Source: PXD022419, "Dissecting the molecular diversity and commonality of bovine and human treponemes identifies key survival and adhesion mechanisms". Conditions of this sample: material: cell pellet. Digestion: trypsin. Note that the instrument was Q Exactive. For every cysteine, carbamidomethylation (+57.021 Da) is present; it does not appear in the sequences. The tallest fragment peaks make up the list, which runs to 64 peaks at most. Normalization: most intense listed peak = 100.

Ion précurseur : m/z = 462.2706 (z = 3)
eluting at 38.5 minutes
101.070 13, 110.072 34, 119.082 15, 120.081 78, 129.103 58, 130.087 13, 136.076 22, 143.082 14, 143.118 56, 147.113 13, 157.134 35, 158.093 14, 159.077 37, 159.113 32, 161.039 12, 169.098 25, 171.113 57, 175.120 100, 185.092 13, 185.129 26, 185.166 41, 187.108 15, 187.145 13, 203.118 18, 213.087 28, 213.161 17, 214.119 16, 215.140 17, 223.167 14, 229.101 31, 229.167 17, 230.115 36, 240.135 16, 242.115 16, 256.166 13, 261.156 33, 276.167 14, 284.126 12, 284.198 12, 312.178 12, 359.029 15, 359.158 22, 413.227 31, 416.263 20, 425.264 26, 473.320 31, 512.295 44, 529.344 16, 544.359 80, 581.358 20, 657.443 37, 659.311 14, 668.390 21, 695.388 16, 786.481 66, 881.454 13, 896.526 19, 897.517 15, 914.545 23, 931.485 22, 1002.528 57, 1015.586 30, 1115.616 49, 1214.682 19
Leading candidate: VAVIAAAISEERR - 90%
Modified residues: none
Chemical formula: C59H105N19O19
Theoretical neutral mass: 1383.7834 Da
Matched intensity: 24%
Bonds covered: 5 of 12
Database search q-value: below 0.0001
Protein: Sodium pump decarboxylase, gamma subunit (HMPREF9195_01428, A0AA87NQB4)
Location: 77-89
Observed mass: 1383.790 Da
Residues whose order the peaks leave open: V1-A2, A6-R12
What each peak is:
a(2) 143.12
y(1)-NH3 158.09
b(2) 171.11
y(1) 175.12
int(AAA) 214.12
int(IAA) 256.17
int(AVI) 284.20
y(5)-NH3 659.31
y(8) 931.49
y(9) 1002.53
y(10) 1115.62
y(11) 1214.68
Probable second peptide in the scan: VSALTQEIAAVRK (3+), giving y(1) 147.11, b(2) 187.11, y(4) 473.32, y(5) 544.36, y(6) 657.44, y(7) 786.48, y(8) 914.55, y(9) 1015.59